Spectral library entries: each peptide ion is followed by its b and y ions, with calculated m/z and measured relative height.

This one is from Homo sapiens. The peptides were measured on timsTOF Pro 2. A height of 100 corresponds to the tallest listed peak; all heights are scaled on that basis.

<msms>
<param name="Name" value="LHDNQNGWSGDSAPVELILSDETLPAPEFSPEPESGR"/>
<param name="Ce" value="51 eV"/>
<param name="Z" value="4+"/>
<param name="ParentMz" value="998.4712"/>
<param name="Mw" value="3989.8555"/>
<mz>789.850 771.363 1231.559 616.283 608.279 545.268 700.328 386.185 1399.649 722.322 756.870 1005.464 366.177 651.802 779.343 858.395 612.755 674.310 1086.029 1052.454 1512.733 1382.572 1224.503 1742.823 1302.596 1134.506 1613.781 1944.882 1207.092 1109.476 1513.728 910.914 965.422</mz>
<intensity>100 82 77 72 71 65 65 63 63 58 58 57 50 48 48 47 42 40 39 34 34 33 30 27 26 25 24 21 20 16 16 14 13</intensity>
<ann>"b15^2+" "y7" "y11" "y11^2+" "b5" "y5" "y13^2+" "y7^2+" "y13" "b6" "y14^2+" "y9" "b3" "y12^2+" "b7" "y8" "b11^2+" "y6" "y20^2+" "b9" "y14" "b13" "b11" "y16" "y12" "y10" "y15" "y18" "y22^2+" "b10" "y29^2+" "b17^2+" "b8"</ann>
</msms>

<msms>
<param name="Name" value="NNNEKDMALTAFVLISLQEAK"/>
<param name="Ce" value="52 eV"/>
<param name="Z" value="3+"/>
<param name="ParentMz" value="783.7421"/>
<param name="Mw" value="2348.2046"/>
<mz>347.193 675.367 901.535 588.335 566.259 1000.604 600.274 788.451 715.301 1147.672 846.341 917.378 1349.615 1002.017 1030.462</mz>
<intensity>100 98 84 83 78 76 72 54 52 45 35 34 24 18 15</intensity>
<ann>"y3" "y6" "y8" "y5" "b10^2+" "y9" "b5" "y7" "b6" "y10" "b7" "b8" "b12" "b18^2+" "b9"</ann>
</msms>

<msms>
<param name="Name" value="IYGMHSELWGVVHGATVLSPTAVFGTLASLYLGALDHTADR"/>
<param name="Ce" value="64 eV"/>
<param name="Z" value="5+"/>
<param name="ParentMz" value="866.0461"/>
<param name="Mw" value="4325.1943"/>
<mz>818.350 599.290 783.880 672.849 1046.047 1344.691 1305.662 1698.391 334.176 827.401 361.183 898.438 1174.535 931.434 277.155 819.398 887.460 869.922 462.231 689.308 616.307 1716.891 1068.543 602.276 714.317 466.221 1019.514 1231.607 955.459 1629.836 1412.728 1502.760 1188.613 1117.514 1372.672 1431.723 1273.603 755.369 1509.731 1118.565</mz>
<intensity>100 66 66 65 65 62 61 61 56 56 55 53 53 52 51 51 51 50 49 47 44 44 43 40 35 34 34 32 31 31 26 26 23 19 19 19 10 10 8 7</intensity>
<ann>"b7" "y5" "b14^2+" "y12^2+" "y20^2+" "y12" "b25^2+" "y33^2+" "b3" "y7" "y3" "y8" "b10" "b8" "b2" "b15^2+" "y17^2+" "b16^2+" "y4" "b6" "y11^2+" "y16" "y10" "b5" "y6" "b8^2+" "b19^2+" "y11" "y9" "b31^2+" "b27^2+" "y14" "y23^2+" "b9" "b12" "y13" "b11" "b13^2+" "b13" "b21^2+"</ann>
</msms>

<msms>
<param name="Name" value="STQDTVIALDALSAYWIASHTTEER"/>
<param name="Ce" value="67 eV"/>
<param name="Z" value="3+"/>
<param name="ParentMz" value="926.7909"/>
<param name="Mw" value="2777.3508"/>
<mz>635.299 1392.654 930.428 859.390 1043.512 1044.521 1550.723 1231.614 1229.591 1463.691 816.410 772.358 615.299</mz>
<intensity>100 96 92 73 72 63 61 58 57 54 43 35 33</intensity>
<ann>"y5" "y11" "y8" "y7" "y9" "b10" "y13" "y22^2+" "y10" "y12" "b8" "y6" "y10^2+"</ann>
</msms>

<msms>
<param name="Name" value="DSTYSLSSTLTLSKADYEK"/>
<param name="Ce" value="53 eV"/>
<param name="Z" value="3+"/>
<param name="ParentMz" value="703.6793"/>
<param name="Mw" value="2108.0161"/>
<mz>753.378 840.410 1054.542 953.494 778.414 554.246 625.283 1269.621 1167.626 377.193 1442.737 1268.673 678.356 1355.705 1555.785</mz>
<intensity>100 92 86 71 51 50 41 39 37 33 29 27 20 8 7</intensity>
<ann>"y6" "y7" "y9" "y8" "y14^2+" "y4" "y5" "b12" "y10" "y6^2+" "y13" "y11" "y12^2+" "y12" "b15"</ann>
</msms>

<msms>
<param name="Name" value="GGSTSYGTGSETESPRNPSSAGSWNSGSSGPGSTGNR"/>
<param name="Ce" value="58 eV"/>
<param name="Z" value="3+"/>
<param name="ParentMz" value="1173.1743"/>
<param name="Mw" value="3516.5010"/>
<mz>1301.513 1077.962 1300.050 1217.042 1271.539 1375.604 1343.566 1450.631 1267.566 1507.652 1564.680 1332.088 532.242 1363.599 1387.082 1404.114 1608.196</mz>
<intensity>100 87 82 72 64 63 62 62 61 57 52 48 45 29 24 24 13</intensity>
<ann>"b14" "b23^2+" "b27^2+" "y25^2+" "b26^2+" "y28^2+" "b28^2+" "y15" "y26^2+" "y16" "y32^2+" "y27^2+" "y12^2+" "y14" "b29^2+" "y29^2+" "y33^2+"</ann>
</msms>

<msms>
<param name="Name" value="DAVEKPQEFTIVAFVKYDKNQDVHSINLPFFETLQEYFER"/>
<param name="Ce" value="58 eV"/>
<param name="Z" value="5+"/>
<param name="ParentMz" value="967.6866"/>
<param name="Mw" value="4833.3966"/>
<mz>871.394 984.479 286.140 679.354 768.389 743.336 573.277 1085.534 614.293 897.431 1214.569 307.650 1283.645 1258.631 415.182 973.488 1361.637 1085.526 1226.131 451.230 304.162 788.406 543.267 629.819 543.277 714.872 1945.969 640.330 1333.179 1674.874 1357.700 1041.033 1401.708 1508.706 803.383 1044.500 1428.737 1145.547 1615.330 1575.805 1558.788 1605.758</mz>
<intensity>100 73 67 61 58 55 51 51 50 48 47 45 40 39 38 38 38 36 34 32 30 30 29 27 27 26 25 25 23 23 22 22 22 21 19 17 17 17 17 16 15 13</intensity>
<ann>"y6" "y7" "b3" "b12^2+" "b7" "y5" "b10^2+" "y17^2+" "y4" "b8" "y9" "y4^2+" "b22^2+" "b11" "b4" "y15^2+" "y10" "y8" "b21^2+" "y3" "y2" "b14^2+" "y8^2+" "b11^2+" "b5" "b13^2+" "y15" "b6" "b23^2+" "b15" "b12" "b18^2+" "b24^2+" "y11" "y12^2+" "b9" "b13" "b10" "b28^2+" "b14" "b27^2+" "y12"</ann>
</msms>

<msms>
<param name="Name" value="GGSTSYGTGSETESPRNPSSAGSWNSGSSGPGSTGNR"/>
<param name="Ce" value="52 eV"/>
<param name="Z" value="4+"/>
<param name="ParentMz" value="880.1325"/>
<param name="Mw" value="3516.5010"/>
<mz>1387.082 1301.513 1398.566 1375.604 1267.566</mz>
<intensity>100 80 58 55 34</intensity>
<ann>"b29^2+" "b14" "b15" "y28^2+" "y26^2+"</ann>
</msms>

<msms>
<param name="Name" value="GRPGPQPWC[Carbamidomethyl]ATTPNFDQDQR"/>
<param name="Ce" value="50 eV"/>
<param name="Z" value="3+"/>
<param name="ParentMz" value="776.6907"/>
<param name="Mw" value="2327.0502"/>
<mz>1019.454 593.315 303.178 661.290 1120.502 518.743 690.368 546.263 510.231 1057.971 922.401 1013.447 868.378 1208.563 876.448 297.161 438.727 418.204 554.261 1107.515 1077.477 808.358 1036.478 1221.549 1452.617 1309.611 1292.587 1638.697 932.408 604.785 1520.706 1735.749</mz>
<intensity>100 97 92 92 85 83 78 72 66 65 64 62 51 50 50 45 45 43 42 41 38 36 33 32 31 29 28 27 20 13 13 7</intensity>
<ann>"y8" "b6" "y2" "y5" "y9" "b9^2+" "b7" "y4" "y8^2+" "y18^2+" "y7" "b18^2+" "y14^2+" "b11" "b8" "b6^2+" "b8^2+" "y3" "b10^2+" "b10" "b19^2+" "y6" "b9" "y10" "y12" "b12" "y11" "y13" "y15^2+" "b11^2+" "b14" "y14"</ann>
</msms>

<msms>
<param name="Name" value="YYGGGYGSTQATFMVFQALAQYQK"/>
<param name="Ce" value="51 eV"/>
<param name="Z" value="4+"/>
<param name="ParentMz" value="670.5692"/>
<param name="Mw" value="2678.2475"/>
<mz>1105.458 1034.421 319.169 821.452 805.315 949.510 661.262 906.363 750.414 1096.579</mz>
<intensity>100 95 90 82 71 61 55 54 50 11</intensity>
<ann>"b11" "b10" "y5^2+" "y7" "b8" "y8" "b6" "b9" "y6" "y9"</ann>
</msms>

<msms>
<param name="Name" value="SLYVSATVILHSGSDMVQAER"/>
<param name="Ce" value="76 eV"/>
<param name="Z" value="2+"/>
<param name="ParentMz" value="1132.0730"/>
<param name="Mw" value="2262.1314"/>
<mz>733.366 1216.537 364.187 1079.479 304.162 503.257 1713.859 1329.622 375.199 935.425 602.326 992.447 1442.706 621.324 1415.753 463.255 1642.822 1541.774 1661.820 1800.891</mz>
<intensity>100 100 80 80 79 68 57 53 50 40 38 38 35 32 27 21 15 8 8 8</intensity>
<ann>"y6" "y11" "b3" "y10" "y2" "y4" "y16" "y12" "y3" "y8" "y5" "y9" "y13" "b6" "b14" "b4" "y15" "y14" "b16" "y17"</ann>
</msms>

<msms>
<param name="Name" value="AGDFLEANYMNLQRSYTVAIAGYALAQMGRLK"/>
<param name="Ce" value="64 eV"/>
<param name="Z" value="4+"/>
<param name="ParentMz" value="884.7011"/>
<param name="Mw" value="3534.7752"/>
<mz>987.577 916.540 1207.662 633.288 732.419 1212.663 1150.640 604.360 604.334 803.456 1278.183 1278.699 1391.783 1467.657 1466.719</mz>
<intensity>100 75 69 63 63 57 54 50 41 41 40 30 18 18 15</intensity>
<ann>"y9" "y8" "y11" "b6" "y6" "y22^2+" "y10" "y5" "y11^2+" "y7" "y23^2+" "y12" "y13" "b13" "b27^2+"</ann>
</msms>

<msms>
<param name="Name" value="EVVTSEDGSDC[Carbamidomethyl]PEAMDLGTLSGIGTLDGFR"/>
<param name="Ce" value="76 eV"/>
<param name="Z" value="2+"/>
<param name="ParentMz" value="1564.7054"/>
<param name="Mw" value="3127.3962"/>
<mz>935.495 1019.416 1022.527 708.367 878.473 765.389 1607.620 1476.579 1521.791 904.389 817.357 1405.542 1179.447 1949.964 760.336 1293.680 1135.611 1236.658 1406.764 1723.868 1722.647</mz>
<intensity>100 77 73 63 60 57 56 54 50 47 46 46 41 41 40 36 35 24 23 10 9</intensity>
<ann>"y9" "b10" "y10" "y6" "y8" "y7" "b15" "b14" "y15" "b9" "b8" "b13" "b11" "y19" "b7" "y13" "y11" "y12" "y14" "y17" "b16"</ann>
</msms>